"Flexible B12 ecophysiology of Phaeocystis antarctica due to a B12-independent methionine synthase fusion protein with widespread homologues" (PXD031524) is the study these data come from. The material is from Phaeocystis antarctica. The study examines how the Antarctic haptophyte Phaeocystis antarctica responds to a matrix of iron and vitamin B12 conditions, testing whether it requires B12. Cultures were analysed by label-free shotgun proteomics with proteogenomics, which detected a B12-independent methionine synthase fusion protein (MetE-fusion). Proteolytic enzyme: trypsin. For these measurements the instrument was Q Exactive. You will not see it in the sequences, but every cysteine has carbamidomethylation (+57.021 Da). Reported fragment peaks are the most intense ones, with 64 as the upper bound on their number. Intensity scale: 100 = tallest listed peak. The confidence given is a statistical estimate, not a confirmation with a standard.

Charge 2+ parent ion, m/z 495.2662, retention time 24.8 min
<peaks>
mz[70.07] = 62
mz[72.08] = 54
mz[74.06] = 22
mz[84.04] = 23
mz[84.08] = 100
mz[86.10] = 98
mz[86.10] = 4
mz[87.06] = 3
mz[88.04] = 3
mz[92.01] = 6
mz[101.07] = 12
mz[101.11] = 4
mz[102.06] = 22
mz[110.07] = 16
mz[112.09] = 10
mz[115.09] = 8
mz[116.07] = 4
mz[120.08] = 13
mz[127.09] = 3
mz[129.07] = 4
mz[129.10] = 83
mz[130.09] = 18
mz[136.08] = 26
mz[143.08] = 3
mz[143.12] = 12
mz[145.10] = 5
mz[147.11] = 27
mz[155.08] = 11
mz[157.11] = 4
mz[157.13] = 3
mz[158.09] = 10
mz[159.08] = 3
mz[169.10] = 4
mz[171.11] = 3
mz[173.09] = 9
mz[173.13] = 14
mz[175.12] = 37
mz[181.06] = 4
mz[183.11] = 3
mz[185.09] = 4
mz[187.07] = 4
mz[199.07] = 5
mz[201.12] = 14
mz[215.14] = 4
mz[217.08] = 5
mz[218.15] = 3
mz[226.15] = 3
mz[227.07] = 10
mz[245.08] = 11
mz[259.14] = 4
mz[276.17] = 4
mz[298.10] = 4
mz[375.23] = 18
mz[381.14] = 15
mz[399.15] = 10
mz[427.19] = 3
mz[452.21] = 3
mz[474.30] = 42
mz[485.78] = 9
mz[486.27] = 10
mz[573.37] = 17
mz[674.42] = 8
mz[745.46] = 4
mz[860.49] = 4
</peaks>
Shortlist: {"EDATVVVTR": "confident, 99%"}
Monoisotopic mass: 988.5189 Da
Intensity explained: 34%
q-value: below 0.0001
Organism: Phaeocystis antarctica
Precursor neutral mass: 988.518 Da
Peak annotations: 72.08 [immonium V], 74.06 [immonium T], 84.04 [immonium E-H2O], 88.04 [immonium D], 102.06 [a1], 112.09 [immonium R-NH3], 157.11 [y1-H2O], 158.09 [y1-NH3], 175.12 [y1], 217.08 [a2], 227.07 [b2-H2O], 245.08 [b2], 259.14 [y2-NH3], 276.17 [y2], 298.10 [b3-H2O], 375.23 [y3], 399.15 [b4-H2O], 474.30 [y4], 573.37 [y5], 674.42 [y6], 745.46 [y7], 860.49 [y8]